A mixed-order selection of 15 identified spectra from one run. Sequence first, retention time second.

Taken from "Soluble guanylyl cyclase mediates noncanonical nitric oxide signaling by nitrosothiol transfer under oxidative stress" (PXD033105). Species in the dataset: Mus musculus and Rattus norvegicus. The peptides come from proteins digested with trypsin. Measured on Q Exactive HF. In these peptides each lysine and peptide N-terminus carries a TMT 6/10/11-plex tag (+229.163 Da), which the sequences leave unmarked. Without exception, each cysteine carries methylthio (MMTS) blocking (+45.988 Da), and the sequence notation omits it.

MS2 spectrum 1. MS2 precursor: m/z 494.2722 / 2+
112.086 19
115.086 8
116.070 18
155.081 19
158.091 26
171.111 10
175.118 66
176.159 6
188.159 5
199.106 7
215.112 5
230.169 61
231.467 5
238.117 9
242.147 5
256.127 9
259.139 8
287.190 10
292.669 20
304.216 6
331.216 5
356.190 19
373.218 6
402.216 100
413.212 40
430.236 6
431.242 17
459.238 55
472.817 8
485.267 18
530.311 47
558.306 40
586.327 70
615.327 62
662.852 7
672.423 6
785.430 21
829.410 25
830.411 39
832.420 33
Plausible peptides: {"GDGVGPTR": "99%"}
Fragment annotation:
immonium R-NH3	112.086
int GP	155.081
y1-NH3	158.091
int PT-CO	171.111
y1	175.118
int PT	199.106
whole tag	230.169
int GPT-H2O	238.117
int GPT	256.127
y2-NH3	259.139
b1	287.190
y3-NH3	356.190
y3	373.218
b2	402.216
y4-NH3	413.212
y4	430.236
a3	431.242
b3	459.238
precursor-H2O++	485.267
a4	530.311
b4	558.306
y6	586.327
b5	615.327
Eluted at 42.6 min

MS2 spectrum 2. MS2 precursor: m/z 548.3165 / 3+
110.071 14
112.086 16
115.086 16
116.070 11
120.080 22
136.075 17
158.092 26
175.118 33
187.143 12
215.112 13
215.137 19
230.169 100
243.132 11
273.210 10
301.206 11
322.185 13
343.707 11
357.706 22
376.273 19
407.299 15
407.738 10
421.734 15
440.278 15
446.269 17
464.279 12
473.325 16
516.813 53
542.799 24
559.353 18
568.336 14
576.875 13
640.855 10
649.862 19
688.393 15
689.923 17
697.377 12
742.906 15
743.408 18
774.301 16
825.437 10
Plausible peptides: {"ARQEQLELTLGR": "99%"}
Fragment annotation:
immonium R-NH3	112.086
y1-NH3	158.092
y1	175.118
y2-NH3	215.112
whole tag	230.169
a1	273.210
b1	301.206
b4++	357.706
b5++	421.734
b2-NH3	440.278
y4	446.269
b7++	542.799
y5	559.353
b3-NH3	568.336
b9-H2O++	640.855
b9++	649.862
y6	688.393
b4-NH3	697.377
b5-NH3	825.437
Eluted at 102.9 min

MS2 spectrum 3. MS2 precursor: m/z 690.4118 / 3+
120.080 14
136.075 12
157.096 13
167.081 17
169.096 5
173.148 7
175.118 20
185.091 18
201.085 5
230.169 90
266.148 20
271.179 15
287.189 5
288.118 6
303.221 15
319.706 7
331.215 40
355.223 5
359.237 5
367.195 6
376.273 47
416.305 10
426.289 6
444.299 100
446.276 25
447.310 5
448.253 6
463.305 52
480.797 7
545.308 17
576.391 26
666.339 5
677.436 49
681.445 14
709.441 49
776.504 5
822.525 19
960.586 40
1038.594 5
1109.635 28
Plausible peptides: {"TLPPAISAEPSVTLSK": "99%"}
Fragment annotation:
int PS-CO	157.096
int PS-H2O	167.081
int PA	169.096
int PS	185.091
int AE	201.085
whole tag	230.169
int PPA	266.148
int SAE	288.118
a1	303.221
b1	331.215
y1	376.273
a2	416.305
b2-H2O	426.289
b2	444.299
y2-NH3	446.276
y2	463.305
y7++	480.797
y3	576.391
y4	677.436
a5	681.445
b5	709.441
y5	776.504
b6	822.525
y7	960.586
b9	1109.635
Eluted at 164.6 min

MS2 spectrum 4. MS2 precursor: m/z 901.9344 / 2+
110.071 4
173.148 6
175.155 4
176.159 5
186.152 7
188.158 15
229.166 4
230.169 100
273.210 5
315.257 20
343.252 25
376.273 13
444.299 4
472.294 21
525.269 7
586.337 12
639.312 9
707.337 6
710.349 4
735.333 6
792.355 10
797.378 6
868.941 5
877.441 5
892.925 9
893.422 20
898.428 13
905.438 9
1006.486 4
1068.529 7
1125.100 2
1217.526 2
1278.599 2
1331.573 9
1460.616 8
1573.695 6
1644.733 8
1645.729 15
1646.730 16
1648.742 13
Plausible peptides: {"LENCGITSANCK": "99%"}
Fragment annotation:
whole tag	230.169
a1	315.257
b1	343.252
y1	376.273
a2	444.299
b2	472.294
y2	525.269
b3	586.337
y3	639.312
a4	707.337
y4	710.349
b4	735.333
b5	792.355
y5	797.378
a6	877.441
precursor-H2O++	892.925
precursor-NH3++	893.422
y6	898.428
b6	905.438
b7	1006.486
y8	1068.529
y9	1217.526
b10	1278.599
y10	1331.573
y11	1460.616
Eluted at 164.2 min

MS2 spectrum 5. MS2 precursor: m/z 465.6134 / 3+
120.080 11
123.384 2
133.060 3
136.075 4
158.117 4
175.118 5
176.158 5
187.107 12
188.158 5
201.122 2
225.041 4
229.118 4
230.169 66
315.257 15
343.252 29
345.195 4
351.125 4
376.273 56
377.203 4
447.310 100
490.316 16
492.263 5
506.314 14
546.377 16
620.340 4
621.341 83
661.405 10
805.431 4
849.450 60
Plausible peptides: {"LYDIDVAK": "99%"}
Fragment annotation:
immonium Y	136.075
int DI-CO	201.122
int DI	229.118
whole tag	230.169
a1	315.257
b1	343.252
y1	376.273
y2	447.310
b2	506.314
y3	546.377
b3	621.341
y4	661.405
b5	849.450
Eluted at 153.9 min

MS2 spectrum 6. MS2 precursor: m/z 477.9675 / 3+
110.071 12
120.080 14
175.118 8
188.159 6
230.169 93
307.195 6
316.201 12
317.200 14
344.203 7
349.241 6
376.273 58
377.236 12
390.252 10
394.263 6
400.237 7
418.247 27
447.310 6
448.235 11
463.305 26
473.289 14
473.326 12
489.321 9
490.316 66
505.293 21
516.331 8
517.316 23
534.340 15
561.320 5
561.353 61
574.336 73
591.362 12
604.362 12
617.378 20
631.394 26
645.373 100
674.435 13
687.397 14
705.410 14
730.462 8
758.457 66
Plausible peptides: {"STVGALLANK": "99%"}
Fragment annotation:
whole tag	230.169
b1	317.200
y1	376.273
a2	390.252
y5++	394.263
b2-H2O	400.237
b2	418.247
y2-NH3	473.289
a3	489.321
y2	490.316
b3	517.316
y3	561.353
b4	574.336
a5	617.378
b5	645.373
y4	674.435
a6	730.462
b6	758.457
Eluted at 143.1 min

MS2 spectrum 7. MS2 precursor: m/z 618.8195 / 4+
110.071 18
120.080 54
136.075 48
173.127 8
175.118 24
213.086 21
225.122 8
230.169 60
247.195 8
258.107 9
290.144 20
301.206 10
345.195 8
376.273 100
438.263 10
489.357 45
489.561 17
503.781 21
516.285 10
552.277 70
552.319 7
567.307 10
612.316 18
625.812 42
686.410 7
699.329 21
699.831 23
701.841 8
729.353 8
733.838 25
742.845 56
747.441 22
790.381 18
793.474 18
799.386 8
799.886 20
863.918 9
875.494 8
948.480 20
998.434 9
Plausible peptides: {"AVSERDTDFM[Oxidation]SLQEELK": "99%"}
Fragment annotation:
immonium F	120.080
whole tag	230.169
int QE	258.107
b1	301.206
y1	376.273
y2	489.357
b8++	552.277
b9++	625.812
b10++	699.329
b10++ M+1	699.831
b11-H2O++	733.838
b11++	742.845
y4	747.441
b12-H2O++	790.381
b12++	799.386
y5	875.494
Eluted at 150.1 min

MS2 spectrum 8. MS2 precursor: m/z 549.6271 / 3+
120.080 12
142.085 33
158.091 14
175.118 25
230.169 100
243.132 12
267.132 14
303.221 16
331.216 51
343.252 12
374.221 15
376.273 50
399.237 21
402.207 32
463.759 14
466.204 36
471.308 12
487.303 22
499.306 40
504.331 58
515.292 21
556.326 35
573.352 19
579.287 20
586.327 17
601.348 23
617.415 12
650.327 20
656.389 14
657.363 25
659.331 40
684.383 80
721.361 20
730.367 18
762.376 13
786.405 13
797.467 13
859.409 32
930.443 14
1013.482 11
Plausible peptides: {"TPAGQLEAALGM[Oxidation]SR": "99%"}
Fragment annotation:
y1-NH3	158.091
y1	175.118
whole tag	230.169
a1	303.221
b1	331.216
y4-CH4SO	402.207
y4	466.204
a3	471.308
b3	499.306
y5-CH4SO	515.292
b4	556.326
y5	579.287
y6-CH4SO	586.327
y6	650.327
a5	656.389
y7-CH4SO	657.363
b5	684.383
y7	721.361
y8-CH4SO	786.405
b6	797.467
Eluted at 144.0 min

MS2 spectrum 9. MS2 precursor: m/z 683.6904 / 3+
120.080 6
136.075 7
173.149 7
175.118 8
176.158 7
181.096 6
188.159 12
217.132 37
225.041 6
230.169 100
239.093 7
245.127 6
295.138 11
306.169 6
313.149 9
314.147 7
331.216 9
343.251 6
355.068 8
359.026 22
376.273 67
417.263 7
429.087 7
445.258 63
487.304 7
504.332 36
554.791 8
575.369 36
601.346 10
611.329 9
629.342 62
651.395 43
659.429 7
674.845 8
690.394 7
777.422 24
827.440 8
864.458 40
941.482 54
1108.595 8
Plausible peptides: {"TNPSPTNPFSSDAQK": "99%"}
Fragment annotation:
immonium F	120.080
int PF-CO	217.132
whole tag	230.169
int PF	245.127
int PTN-H2O	295.138
int PTN	313.149
b1	331.216
y1	376.273
a2	417.263
b2	445.258
y2-NH3	487.304
y2	504.332
y8++	554.791
y3	575.369
a4	601.346
b4-H2O	611.329
b4	629.342
y4	690.394
y5	777.422
b6	827.440
y6	864.458
b7	941.482
Eluted at 120.8 min

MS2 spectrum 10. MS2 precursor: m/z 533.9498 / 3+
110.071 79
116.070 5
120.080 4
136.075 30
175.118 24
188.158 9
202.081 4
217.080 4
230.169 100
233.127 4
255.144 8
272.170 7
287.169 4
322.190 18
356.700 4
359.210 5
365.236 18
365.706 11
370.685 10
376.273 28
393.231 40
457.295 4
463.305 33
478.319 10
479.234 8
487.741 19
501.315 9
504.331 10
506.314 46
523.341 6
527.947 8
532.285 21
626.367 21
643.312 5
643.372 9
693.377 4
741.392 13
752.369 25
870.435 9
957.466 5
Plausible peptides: {"YIHSEDYSK": "99%"}
Fragment annotation:
immonium H	110.071
immonium Y	136.075
int SE	217.080
whole tag	230.169
b3++	322.190
b4-H2O++	356.700
a1	365.236
b4++	365.706
y1	376.273
b1	393.231
y2	463.305
a2	478.319
y6++	479.234
b6++	487.741
b2	506.314
precursor-H2O+++	527.947
y3	626.367
b3	643.372
y4	741.392
y5	870.435
y6	957.466
Eluted at 86.4 min

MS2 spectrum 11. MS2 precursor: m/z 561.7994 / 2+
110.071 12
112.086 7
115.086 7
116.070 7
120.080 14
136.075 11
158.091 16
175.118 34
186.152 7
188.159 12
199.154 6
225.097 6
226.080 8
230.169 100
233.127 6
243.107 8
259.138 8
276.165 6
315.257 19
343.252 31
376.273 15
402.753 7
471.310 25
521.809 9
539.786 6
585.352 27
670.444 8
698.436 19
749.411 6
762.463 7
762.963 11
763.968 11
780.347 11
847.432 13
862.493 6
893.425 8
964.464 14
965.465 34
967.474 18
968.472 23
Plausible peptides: {"LQNLCTR": "99%"}
Fragment annotation:
immonium R-NH3	112.086
y1-NH3	158.091
y1	175.118
whole tag	230.169
y2-NH3	259.138
y2	276.165
a1	315.257
b1	343.252
b2	471.310
b3	585.352
a4	670.444
b4	698.436
y6	780.347
b5	847.432
Eluted at 134.9 min

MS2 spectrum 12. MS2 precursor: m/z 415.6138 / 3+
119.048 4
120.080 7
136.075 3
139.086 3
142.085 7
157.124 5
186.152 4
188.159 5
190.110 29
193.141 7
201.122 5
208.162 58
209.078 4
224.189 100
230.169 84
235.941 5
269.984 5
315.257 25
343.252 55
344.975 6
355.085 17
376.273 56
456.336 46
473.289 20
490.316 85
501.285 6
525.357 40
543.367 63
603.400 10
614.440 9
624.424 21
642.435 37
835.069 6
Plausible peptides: {"LISVLNK": "99%"}
Fragment annotation:
int IS	201.122
whole tag	230.169
a1	315.257
b1	343.252
y1	376.273
b2	456.336
y2-NH3	473.289
y2	490.316
b3-H2O	525.357
b3	543.367
y3	603.400
a4	614.440
b4-H2O	624.424
b4	642.435
Eluted at 159.2 min

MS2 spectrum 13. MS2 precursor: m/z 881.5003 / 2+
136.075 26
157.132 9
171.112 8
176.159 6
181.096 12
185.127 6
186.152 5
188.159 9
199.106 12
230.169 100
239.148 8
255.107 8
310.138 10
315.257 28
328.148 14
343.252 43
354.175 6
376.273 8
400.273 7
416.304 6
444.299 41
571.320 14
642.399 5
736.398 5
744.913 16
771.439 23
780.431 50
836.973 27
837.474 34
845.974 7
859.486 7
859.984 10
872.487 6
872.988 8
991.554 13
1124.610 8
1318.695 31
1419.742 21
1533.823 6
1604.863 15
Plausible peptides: {"LTPTEVRDYLAAIA": "99%"}
Fragment annotation:
immonium Y	136.075
int TP-CO	171.112
int TP-H2O	181.096
y2-H2O	185.127
int TP	199.106
whole tag	230.169
int PTE-H2O	310.138
a1	315.257
int PTE	328.148
b1	343.252
a2	416.304
b2	444.299
b8++	571.320
b4	642.399
b11++	744.913
b5	771.439
b12++	780.431
b13++	836.973
b13++ M+1	837.474
precursor-H2O++	872.487
precursor-NH3++	872.988
y9	991.554
b8-NH3	1124.610
y12	1318.695
y13	1419.742
Eluted at 171.4 min

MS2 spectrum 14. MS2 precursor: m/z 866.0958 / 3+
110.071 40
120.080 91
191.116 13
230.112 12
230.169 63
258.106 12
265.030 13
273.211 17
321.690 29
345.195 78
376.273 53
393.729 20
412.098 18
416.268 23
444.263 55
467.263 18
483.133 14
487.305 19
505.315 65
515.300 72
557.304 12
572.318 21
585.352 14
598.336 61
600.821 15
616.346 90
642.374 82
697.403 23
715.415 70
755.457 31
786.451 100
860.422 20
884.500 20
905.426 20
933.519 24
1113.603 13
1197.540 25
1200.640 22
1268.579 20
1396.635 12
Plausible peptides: {"DVATVAFCDAQSTQEIHEK": "99%"}
Fragment annotation:
immonium H	110.071
immonium F	120.080
int TQ	230.112
whole tag	230.169
int QE	258.106
int CD	265.030
y3++	321.690
b1	345.195
y1	376.273
int FCD	412.098
a2	416.268
b2	444.263
int AFCD	483.133
a3	487.305
y2	505.315
b3	515.300
y7++	557.304
b4-H2O	598.336
y8++	600.821
b4	616.346
y3	642.374
b5-H2O	697.403
b5	715.415
y4	755.457
b6	786.451
precursor-NH3+++	860.422
y5	884.500
b7	933.519
y7	1113.603
b9	1197.540
y8	1200.640
b10	1268.579
b11	1396.635
Eluted at 160.5 min

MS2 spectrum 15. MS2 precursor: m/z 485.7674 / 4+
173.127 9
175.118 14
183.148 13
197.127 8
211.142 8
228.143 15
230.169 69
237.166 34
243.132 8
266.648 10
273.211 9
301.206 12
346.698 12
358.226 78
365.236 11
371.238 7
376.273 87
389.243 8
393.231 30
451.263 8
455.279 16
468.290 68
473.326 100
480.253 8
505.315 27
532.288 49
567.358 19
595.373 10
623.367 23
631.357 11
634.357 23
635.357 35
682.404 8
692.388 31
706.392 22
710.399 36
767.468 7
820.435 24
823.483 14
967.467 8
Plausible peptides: {"YLEANM[Oxidation]TQSALPK": "99%"}
Fragment annotation:
whole tag	230.169
y2++	237.166
a1	365.236
y1	376.273
b1	393.231
y2	473.326
b3	635.357
b4	706.392
b5	820.435
b6	967.467
Eluted at 130.5 min